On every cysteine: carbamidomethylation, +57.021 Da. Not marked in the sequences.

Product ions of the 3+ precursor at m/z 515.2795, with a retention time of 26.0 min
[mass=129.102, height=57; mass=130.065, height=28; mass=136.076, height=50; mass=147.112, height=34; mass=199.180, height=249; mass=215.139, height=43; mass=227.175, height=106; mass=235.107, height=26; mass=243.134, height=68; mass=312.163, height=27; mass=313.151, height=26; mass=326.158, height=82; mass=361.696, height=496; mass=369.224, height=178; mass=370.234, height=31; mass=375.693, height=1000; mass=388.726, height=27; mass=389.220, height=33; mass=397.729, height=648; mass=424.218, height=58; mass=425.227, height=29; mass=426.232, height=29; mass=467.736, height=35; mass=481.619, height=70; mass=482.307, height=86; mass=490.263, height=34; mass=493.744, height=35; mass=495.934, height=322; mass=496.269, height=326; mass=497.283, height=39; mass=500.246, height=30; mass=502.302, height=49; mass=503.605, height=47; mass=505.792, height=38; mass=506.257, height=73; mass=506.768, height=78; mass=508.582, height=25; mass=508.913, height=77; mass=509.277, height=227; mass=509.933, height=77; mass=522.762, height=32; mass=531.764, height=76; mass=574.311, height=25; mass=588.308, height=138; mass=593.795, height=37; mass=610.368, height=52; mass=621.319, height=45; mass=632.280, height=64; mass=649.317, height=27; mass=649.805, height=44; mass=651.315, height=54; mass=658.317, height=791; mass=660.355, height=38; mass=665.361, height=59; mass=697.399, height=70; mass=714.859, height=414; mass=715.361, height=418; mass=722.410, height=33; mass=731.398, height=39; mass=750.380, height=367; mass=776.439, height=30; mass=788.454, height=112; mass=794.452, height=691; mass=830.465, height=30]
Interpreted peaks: 313.151 (int. PSQ), 326.158 (b5²⁺), 369.224 (y3), 375.693 (b6²⁺), 388.726 (y7-H2O²⁺), 389.220 (y7-NH3²⁺), 397.729 (y7²⁺), 424.218 (b7²⁺), 426.232 (int. PSQL), 467.736 (b8²⁺), 482.307 (y4), 496.269 (y12³⁺), 509.277 (parent-H2O³⁺), 522.762 (b9-H2O²⁺), 531.764 (b9²⁺), 588.308 (b10²⁺), 610.368 (y5), 651.315 (b5), 697.399 (y6), 750.380 (b6), 776.439 (y7-H2O), 794.452 (y7)
Shortlist:
- GHRNWVPSQLPPR: 99%
Modifications: none | Theoretical neutral mass: 1542.8168 Da | Neutral mass: 1542.817 Da | Residues whose order the peaks leave open: H2-W5, P11-R13

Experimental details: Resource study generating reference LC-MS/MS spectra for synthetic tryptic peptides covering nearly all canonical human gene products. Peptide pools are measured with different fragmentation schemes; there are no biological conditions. The sample: run type: standard. Acquired with HCD fragmentation. Origin: chemical peptide synthesis.